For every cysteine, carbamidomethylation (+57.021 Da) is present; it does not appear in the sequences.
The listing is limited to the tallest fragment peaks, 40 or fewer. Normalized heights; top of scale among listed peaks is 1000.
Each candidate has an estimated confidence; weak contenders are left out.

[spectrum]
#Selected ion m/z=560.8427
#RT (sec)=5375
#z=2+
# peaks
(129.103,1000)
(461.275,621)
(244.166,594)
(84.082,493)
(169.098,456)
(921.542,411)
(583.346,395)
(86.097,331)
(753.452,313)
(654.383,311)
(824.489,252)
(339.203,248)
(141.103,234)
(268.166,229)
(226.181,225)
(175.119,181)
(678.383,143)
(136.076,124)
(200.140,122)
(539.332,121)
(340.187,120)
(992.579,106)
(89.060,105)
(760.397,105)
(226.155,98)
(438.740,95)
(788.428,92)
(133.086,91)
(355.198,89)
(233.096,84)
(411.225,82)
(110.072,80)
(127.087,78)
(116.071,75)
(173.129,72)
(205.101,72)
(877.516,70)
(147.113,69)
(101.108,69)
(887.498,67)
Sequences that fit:
1) KAPAVAPIEPK: high
Monoisotopic mass: 1119.6652 Da | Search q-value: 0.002 | Protein match: Histone protein (NITINOP_1822, A0A0S4KU28) | Position in protein: 90-100 | Precursor neutral mass: 1119.671 Da | Order not shown by the fragments: P7-E9
Fragment assignments: 84.082 -> immonium K-NH3, 86.097 -> immonium L/I, 101.108 -> a_1, 129.103 -> y_1-H2O, 141.103 -> int(AP-CO), 147.113 -> y_1, 169.098 -> int(AP), 200.140 -> b_2, 226.155 -> y_2-H2O, 244.166 -> y_2, 268.166 -> int(PAV), 339.203 -> int(APAV), 340.187 -> int(PIE), 355.198 -> y_3-H2O, 411.225 -> int(APIE), 461.275 -> y_9++, 583.346 -> y_5, 654.383 -> y_6, 753.452 -> y_7, 824.489 -> y_8, 877.516 -> b_9, 921.542 -> y_9, 992.579 -> y_10

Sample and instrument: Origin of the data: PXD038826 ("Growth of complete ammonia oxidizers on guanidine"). The analysed material came from Candidatus Nitrospira inopinata. Cells lysed in urea/thiourea, reduced with DTT, alkylated with iodoacetamide, trypsin digested, desalted on C18 ZipTips; nanoLC-MS on Q Exactive HF, Orbitrap MS 350-1550 m/z at 120,000 resolution. Digest: trypsin. Peptides were fragmented with HCD and the spectra were recorded on Q Exactive HF.